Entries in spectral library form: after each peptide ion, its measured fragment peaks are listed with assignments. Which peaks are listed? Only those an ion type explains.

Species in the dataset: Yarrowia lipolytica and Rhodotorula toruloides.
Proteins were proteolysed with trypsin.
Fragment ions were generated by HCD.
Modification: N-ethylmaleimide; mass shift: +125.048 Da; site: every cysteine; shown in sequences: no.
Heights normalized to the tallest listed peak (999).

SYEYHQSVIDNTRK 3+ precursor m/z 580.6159
110.071 40 imm(H)
136.075 107 imm(Y)
223.108 999 a2
251.103 177 b2
259.656 67 y4++
266.124 41 internal HQ
301.129 59 internal YH
317.170 30 y5++
373.711 135 y6++
380.145 80 b3
404.261 30 y3
412.162 24 internal EYH-H2O
429.186 29 internal YHQ
430.173 66 internal EYH
439.178 43 b7-H2O++
448.185 33 b7++
454.236 31 y11+++
497.251 52 y12+++
518.305 177 y4
521.784 27 y9-H2O++
522.277 24 y9-NH3++
530.789 27 y9++
551.607 123 y13+++
558.232 34 internal EYHQ
574.613 91 prec-H2O+++
590.321 29 y10-H2O++
599.320 311 y10++
616.308 30 y5-NH3
633.331 424 y5
680.263 29 b5
680.851 345 y11++
729.383 27 y6-NH3
736.367 256 y12-H2O++
745.372 848 y12++
746.414 421 y6
808.323 49 b6
826.902 109 y13++
845.481 69 y7
877.346 69 b7-H2O
895.360 147 b7
932.510 174 y8
976.416 97 b8-H2O
994.423 136 b8
1060.572 101 y9
Assignment confidence: confident, 99%

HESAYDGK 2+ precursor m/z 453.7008
110.070 911 imm(H)
129.101 355 y1-H2O
130.085 152 y1-NH3
136.075 142 imm(Y)
147.112 182 y1
186.123 140 y2-H2O
187.107 71 y2-NH3
204.133 999 y2
239.113 289 a2
249.097 194 b2-H2O
267.108 662 b2
279.098 50 internal YD
301.150 32 y3-H2O
319.161 198 y3
336.126 37 b3-H2O
354.140 91 b3
425.176 129 b4
444.697 114 prec-H2O++
464.212 28 y4-H2O
482.223 93 y4
553.258 55 y5
560.248 100 a5
588.242 97 b5
622.277 46 y6-H2O
640.293 521 y6
685.262 53 b6-H2O
703.268 557 b6
742.279 44 b7-H2O
751.322 95 y7-H2O
760.293 61 b7
769.336 387 y7
Assignment confidence: confident, 99%

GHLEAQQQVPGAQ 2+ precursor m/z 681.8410
130.050 31 y1-NH3
147.076 103 y1
155.081 43 internal PG
195.087 22 b2
201.087 14 y2-NH3
218.113 76 y2
226.119 150 internal PGA
275.135 33 y3
308.172 24 b3
354.178 24 y4-H2O
355.162 32 y4-NH3
372.188 999 y4
382.689 17 b7++
437.215 33 b4
446.718 33 b8++
471.258 45 y5
496.252 20 b9++
508.253 38 b5
636.311 75 b6
653.338 14 y12++
764.369 74 b7
864.430 11 a8
875.401 20 b8-NH3
892.428 209 b8
963.502 93 a9
973.486 35 b9-H2O
974.470 97 b9-NH3
991.496 693 b9
1145.572 13 b11
1216.608 57 b12
Assignment confidence: confident, 99%

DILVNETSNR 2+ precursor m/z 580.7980
175.118 37 y1
185.164 137 internal LV-CO
201.122 686 a2
213.159 58 internal LV
214.117 17 internal VN
229.117 482 b2
244.091 21 internal NE
272.134 12 y2-NH3
289.161 19 y2
324.191 11 b3-H2O
327.202 17 internal LVN
342.201 367 b3
343.158 10 internal VNE
359.167 11 y3-NH3
360.667 14 y6++
376.193 56 y3
410.200 11 y7++
413.275 13 a4
441.270 42 b4
458.230 16 y8-NH3++
460.216 12 y4-NH3
466.743 40 y8++
477.241 183 y4
588.272 18 y5-H2O
606.283 129 y5
684.351 10 b6
702.317 34 y6-H2O
703.303 77 y6-NH3
720.326 999 y6
801.383 19 y7-H2O
802.370 41 y7-NH3
819.394 661 y7
915.453 29 y8-NH3
932.477 431 y8
Assignment confidence: confident, 99%

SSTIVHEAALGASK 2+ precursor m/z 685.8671
110.070 149 imm(H)
129.065 41 internal GA
129.101 119 y1-H2O
130.085 53 y1-NH3
147.111 113 y1
215.139 37 internal TI
216.099 57 internal GAS
216.133 46 y2-H2O
234.144 194 y2
258.107 317 b3-H2O
276.117 122 b3
305.183 50 y3
361.207 61 a4
362.203 190 y4
371.192 374 b4-H2O
389.202 233 b4
442.234 348 y9++
460.276 57 a5
470.260 76 b5-H2O
475.289 64 y5
488.269 85 b5
491.769 216 y10++
546.323 75 y6
548.312 162 y11++
589.830 74 y12-H2O++
598.834 261 y12++
617.359 180 y7
625.329 108 b6
642.354 51 y13++
676.859 278 prec-H2O++
746.403 405 y8
754.376 85 b7
825.405 94 b8
883.462 999 y9
896.445 143 b9
982.530 552 y10
1009.526 156 b10
1066.549 145 b11
1095.609 97 y11
1137.589 132 b12
1224.615 40 b13
Assignment confidence: confident, 99%